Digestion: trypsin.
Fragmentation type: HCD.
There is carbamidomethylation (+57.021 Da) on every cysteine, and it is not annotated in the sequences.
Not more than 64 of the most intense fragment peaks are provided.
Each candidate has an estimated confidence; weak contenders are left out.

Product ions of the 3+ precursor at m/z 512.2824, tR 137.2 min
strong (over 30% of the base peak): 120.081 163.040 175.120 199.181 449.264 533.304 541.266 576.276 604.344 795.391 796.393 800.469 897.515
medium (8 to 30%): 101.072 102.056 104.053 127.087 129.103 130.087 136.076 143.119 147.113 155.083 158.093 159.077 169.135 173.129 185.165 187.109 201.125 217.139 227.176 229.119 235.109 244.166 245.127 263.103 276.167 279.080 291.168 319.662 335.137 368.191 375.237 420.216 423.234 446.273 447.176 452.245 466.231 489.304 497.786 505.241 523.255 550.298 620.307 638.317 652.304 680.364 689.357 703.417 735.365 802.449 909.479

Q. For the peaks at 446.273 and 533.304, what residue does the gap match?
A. With a residue mass of 87.032, serine (S) matches the gap of 87.031.

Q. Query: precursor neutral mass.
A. It is 1533.825 Da, since (m/z − 1.00728) × 3 gives that value.

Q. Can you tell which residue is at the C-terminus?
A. Arginine, i.e. R.

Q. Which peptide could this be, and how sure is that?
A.
1. EGPSLGPPPVASALSR (99%)

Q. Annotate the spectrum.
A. 102.06 (a1); 158.09 (y1-NH3); 159.08 (a2); 175.12 (y1); 245.13 (y2-NH3); 375.24 (y3); 446.27 (y4); 449.26 (y9++); 466.23 (b5-H2O); 497.79 (y10++); 523.26 (b6-H2O); 533.30 (y5); 541.27 (b6); 604.34 (y6); 620.31 (b7-H2O); 638.32 (b7); 703.42 (y7); 735.37 (b8); 800.47 (y8); 897.52 (y9)